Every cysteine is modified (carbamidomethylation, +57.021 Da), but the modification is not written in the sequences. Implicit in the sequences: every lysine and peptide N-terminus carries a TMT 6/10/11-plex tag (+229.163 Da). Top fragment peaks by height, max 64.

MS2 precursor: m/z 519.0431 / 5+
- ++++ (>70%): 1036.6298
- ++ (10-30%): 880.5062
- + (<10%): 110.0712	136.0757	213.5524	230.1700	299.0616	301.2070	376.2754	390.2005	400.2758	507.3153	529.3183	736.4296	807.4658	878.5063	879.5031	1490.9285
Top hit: CYEAFDKHHQCHCNAR - 0.60
Precursor neutral mass: 2590.179 Da
Explained peaks: {"H immonium": 110.0712, "Y immonium": 136.0757, "whole tag": 230.1700, "b1": 390.2005}

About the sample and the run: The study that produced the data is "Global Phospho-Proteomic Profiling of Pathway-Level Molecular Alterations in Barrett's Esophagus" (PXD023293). Taxon: Homo sapiens. The sample: material: esophageal biopsy; multiplexed: Barrett's esophagus, paired adjacent normal and non-Barrett's control biopsies. enzyme=trypsin. The mass spectrometer was Q Exactive HF-X. Note that fragments of known charge are reported as if singly charged.